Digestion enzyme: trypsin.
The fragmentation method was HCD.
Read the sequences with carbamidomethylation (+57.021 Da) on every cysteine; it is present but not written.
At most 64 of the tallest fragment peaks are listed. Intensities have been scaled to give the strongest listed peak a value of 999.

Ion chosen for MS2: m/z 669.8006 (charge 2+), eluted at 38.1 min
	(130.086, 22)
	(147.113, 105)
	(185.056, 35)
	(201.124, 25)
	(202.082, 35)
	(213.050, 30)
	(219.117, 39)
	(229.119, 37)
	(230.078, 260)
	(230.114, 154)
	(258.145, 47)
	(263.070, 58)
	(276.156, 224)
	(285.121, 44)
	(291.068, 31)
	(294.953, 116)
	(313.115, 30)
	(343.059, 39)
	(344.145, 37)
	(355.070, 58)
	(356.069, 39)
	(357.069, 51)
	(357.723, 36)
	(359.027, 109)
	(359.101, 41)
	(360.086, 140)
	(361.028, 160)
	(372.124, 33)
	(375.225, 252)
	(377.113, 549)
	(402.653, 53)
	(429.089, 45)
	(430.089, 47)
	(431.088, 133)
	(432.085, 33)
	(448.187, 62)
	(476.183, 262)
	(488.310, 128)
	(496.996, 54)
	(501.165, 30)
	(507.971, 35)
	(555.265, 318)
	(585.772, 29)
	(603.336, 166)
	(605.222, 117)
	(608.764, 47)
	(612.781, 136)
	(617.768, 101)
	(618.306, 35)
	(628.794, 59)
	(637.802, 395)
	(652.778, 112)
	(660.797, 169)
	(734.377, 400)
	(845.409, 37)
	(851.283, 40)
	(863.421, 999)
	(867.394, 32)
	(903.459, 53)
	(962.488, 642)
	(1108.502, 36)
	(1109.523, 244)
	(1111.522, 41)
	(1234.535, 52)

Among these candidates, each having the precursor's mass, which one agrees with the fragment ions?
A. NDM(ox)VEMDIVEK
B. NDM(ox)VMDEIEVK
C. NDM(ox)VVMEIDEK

Answer: A (NDM(ox)VEMDIVEK).

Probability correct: 99%
Identified fragments: 147.113 is y1 | 276.156 is y2 | 375.225 is y3 | 488.310 is y4 | 603.336 is y5 | 734.377 is y6 | 863.421 is y7 | 962.488 is y8 | 1109.523 is y9 | 555.265 is y9^2 | 612.781 is y10^2 | 230.078 is b2 | 377.113 is b3 | 476.183 is b4 | 605.222 is b5 | 130.086 is y1-NH3 | 258.145 is y2-H2O | 845.409 is y7-H2O | 213.050 is b2-NH3 | 313.115 is b3-CH4SO | 359.101 is b3-H2O | 360.086 is b3-NH3 | 202.082 is a2 | 448.187 is a4 | 637.802 is prec-CH4SO^2 | 660.797 is prec-H2O^2 | 201.124 is int VE-CO | 229.119 is int VE | 263.070 is int DM(ox)